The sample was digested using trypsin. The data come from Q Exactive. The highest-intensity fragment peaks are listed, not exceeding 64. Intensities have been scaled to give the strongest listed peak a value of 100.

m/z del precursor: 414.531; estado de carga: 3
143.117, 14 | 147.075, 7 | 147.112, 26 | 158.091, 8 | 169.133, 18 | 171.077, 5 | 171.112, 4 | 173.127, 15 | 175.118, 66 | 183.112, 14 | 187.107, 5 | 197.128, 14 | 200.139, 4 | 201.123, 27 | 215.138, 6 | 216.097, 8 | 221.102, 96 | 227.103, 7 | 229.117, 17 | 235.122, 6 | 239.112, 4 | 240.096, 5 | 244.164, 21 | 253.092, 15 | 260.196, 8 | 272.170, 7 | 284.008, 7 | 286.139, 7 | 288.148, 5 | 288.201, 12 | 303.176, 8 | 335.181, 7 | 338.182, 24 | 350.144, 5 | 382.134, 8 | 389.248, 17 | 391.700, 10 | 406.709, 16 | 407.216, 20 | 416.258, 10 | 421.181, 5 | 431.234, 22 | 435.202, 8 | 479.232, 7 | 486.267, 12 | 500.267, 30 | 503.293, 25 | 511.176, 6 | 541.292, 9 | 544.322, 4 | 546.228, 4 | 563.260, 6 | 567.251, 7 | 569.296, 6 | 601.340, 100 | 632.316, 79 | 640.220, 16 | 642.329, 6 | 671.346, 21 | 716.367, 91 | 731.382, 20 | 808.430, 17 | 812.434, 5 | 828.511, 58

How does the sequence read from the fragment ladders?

The precursor ion at m/z 414.531 carries charge 3+, so its neutral mass is 1240.571 Da.

The y series is read from the C-terminus and starts from water plus a proton (19.018):
y1 175.118: +156.100 = R
y2 288.201: +113.083 = L/I
y3 389.248: +101.047 = T
y4 503.293: +114.045 = N
MH+ - last y ion: 738.29 = an open gap

b ladder, read from the N-terminal end, beginning with a proton (1.007):
b2 253.092: +252.085 = maybe D + H; order not shown
b3 382.134: +129.042 = E
b4 511.176: +129.042 = E
b5 640.220: +129.044 = E

Given the precursor mass, the b ion at 640.220 and the y ion at 503.293 break bonds that are 99.07 apart: V

These singly charged ions give only part of the sequence: [252.085]EEEVNTLR. L = Leu or Ile.

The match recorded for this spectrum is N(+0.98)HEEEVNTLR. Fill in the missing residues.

252.085 = N(+0.98)H (calculated 252.086)
Calculated mass 1240.568 Da; observed 1240.571 Da.

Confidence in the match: near certain, 98%
Annotated peaks:
mz,ion
158.09,y1-NH3+
175.12,y1+
253.09,b2+
288.20,y2+
382.13,b3+
389.25,y3+
486.27,y4-NH3+
503.29,y4+
511.18,b4+
640.22,b5+